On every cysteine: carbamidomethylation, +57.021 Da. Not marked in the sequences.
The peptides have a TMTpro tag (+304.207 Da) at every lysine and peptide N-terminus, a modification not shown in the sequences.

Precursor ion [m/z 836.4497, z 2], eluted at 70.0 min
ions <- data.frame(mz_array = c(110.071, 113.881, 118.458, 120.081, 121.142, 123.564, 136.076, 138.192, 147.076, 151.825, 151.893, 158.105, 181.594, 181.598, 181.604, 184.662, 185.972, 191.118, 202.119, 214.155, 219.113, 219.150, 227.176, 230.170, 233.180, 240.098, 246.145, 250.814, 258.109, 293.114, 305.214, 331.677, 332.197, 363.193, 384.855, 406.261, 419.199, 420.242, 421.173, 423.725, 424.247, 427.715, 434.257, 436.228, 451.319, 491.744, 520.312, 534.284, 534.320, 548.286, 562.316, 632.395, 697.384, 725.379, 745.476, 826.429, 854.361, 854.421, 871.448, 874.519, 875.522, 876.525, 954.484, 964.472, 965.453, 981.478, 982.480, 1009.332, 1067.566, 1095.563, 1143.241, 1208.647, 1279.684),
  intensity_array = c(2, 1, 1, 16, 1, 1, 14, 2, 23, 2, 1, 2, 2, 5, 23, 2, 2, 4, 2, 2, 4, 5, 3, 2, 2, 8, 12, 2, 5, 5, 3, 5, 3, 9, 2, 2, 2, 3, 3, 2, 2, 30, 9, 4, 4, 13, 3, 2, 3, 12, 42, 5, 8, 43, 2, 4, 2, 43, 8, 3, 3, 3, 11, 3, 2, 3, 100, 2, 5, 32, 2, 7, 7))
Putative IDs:
1. EQYEQILAFVQ (0.99)
Theoretical neutral mass: 1670.8840 Da
Mass error: +0.5 ppm
Explained intensity: 69%
Cleavages seen: 10 of 10
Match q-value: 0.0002
Precursor neutral mass: 1670.885 Da
Specificity: one end was not made by the enzyme
Identified fragments: 147.076 (y1), 246.145 (y2), 434.257 (b1), 562.316 (b2), 725.379 (b3), 854.421 (b4), 982.480 (b5), 1095.563 (b6), 1208.647 (b7), 1279.684 (b8), 964.472 (b5-H2O), 965.453 (b5-NH3), 406.261 (a1), 534.320 (a2), 697.384 (a3), 826.429 (a4), 954.484 (a5), 1067.566 (a6), 191.118 (internal AF-CO), 219.113 (internal AF), 227.176 (internal IL), 240.098 (internal EQ-H2O), 258.109 (internal EQ), 293.114 (internal YE), 332.197 (internal LAF), 421.173 (internal QYE), 120.081 (imm(F)), 136.076 (imm(Y)), 305.214 (tag ion)

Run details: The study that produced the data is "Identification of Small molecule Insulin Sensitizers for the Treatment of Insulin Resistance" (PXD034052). In terms of species, the sample is from Mus musculus. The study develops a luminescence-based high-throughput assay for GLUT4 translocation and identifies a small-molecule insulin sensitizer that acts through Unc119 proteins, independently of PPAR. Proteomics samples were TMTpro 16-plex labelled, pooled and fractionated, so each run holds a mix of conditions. Experimental condition: multiplex: pooled TMTpro-16plex channels of mixed experimental conditions. Proteins were digested with trypsin. Which instrument and fragmentation? Orbitrap Eclipse and HCD.